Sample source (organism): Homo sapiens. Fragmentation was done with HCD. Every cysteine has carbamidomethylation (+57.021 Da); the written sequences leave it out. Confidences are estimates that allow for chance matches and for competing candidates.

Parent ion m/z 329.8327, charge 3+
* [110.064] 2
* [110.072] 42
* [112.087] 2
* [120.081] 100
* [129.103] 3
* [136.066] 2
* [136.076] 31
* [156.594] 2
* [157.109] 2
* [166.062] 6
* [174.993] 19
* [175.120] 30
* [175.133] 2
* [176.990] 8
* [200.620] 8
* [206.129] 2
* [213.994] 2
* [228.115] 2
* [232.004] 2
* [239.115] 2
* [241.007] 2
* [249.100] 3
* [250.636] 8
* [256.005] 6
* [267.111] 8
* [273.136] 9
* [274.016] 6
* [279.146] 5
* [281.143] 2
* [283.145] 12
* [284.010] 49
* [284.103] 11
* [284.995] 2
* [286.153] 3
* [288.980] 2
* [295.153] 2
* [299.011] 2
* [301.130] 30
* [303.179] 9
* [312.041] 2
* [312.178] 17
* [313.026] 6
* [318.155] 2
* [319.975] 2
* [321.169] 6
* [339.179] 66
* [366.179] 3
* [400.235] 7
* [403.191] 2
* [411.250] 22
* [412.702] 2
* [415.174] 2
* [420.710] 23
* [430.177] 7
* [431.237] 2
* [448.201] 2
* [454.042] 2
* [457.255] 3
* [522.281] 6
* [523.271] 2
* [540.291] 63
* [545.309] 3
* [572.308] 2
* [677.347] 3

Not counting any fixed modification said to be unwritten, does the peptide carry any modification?
No modification to report.

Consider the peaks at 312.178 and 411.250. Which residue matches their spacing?
The gap equals 99.072 and corresponds to valine (V), which has a residue mass of 99.068.

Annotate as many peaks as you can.
110.072 Imm-H | 112.087 Imm-R-NH3 | 120.081 Imm-F | 136.076 Imm-Y | 156.594 y2++ | 157.109 y1-H2O | 175.120 y1 | 206.129 y3++ | 239.115 HE-CO internal | 249.100 HE-H2O internal | 267.111 HE internal | 273.136 YH-CO internal | 283.145 a2 | 295.153 y2-NH3 | 301.130 YH internal | 312.178 y2 | 339.179 y5++ | 366.179 HEV internal | 411.250 y3 | 420.710 y6++ | 430.177 YHE internal | 448.201 b3 | 522.281 y4-H2O | 523.271 y4-NH3 | 540.291 y4 | 677.347 y5

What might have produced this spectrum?
FYHEVHR, probability 99%

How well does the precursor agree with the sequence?
m/z (calc) = 329.8314; error = +4.1 ppm.

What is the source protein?
Pre-mRNA-processing-splicing factor 8 (PRPF8, Q6P2Q9), residues 2304 to 2310.